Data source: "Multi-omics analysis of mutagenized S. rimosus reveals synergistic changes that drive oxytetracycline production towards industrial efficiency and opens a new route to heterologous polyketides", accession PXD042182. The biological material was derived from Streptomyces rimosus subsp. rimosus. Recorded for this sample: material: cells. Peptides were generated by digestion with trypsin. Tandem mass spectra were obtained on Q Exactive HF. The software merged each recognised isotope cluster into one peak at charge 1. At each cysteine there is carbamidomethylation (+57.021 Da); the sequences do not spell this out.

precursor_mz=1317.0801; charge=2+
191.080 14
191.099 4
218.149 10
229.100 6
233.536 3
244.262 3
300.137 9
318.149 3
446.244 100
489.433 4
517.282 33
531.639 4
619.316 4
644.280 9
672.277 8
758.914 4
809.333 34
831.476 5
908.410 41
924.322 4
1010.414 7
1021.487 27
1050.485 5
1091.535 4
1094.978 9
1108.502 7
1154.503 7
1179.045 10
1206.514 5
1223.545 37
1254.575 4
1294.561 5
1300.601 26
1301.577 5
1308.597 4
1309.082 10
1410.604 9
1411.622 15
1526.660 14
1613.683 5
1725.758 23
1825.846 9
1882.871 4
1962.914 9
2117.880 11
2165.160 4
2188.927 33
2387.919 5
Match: YDAANHHVISN[+0.9840]ASCTTNCVAPMAK
Confidence: very likely, 90%
Modified residues: deamidation on N11; Chemical formula: C108H169N33O38S3; Monoisotopic mass: 2632.1468 Da; Bonds covered: 10 of 23; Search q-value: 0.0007; Protein match: Glyceraldehyde-3-phosphate dehydrogenase 2 (gap2, A0ABY3Z951); Location: 140-163; Species: Streptomyces rimosus; Measured neutral mass: 2632.146 Da; Order not shown by the fragments: Y1-H6, S13-V19, P21-M22, A23-K24
Assignments:
- 218.149: y2
- 229.100: internal PM
- 300.137: internal APM
- 446.244: y4
- 517.282: y5
- 644.280: a6
- 672.277: b6
- 809.333: b7
- 908.410: b8
- 1021.487: b9
- 1108.502: b10
- 1206.514: b11-NH3
- 1223.545: b11
- 1294.561: b12
- 1410.604: y13
- 1725.758: y16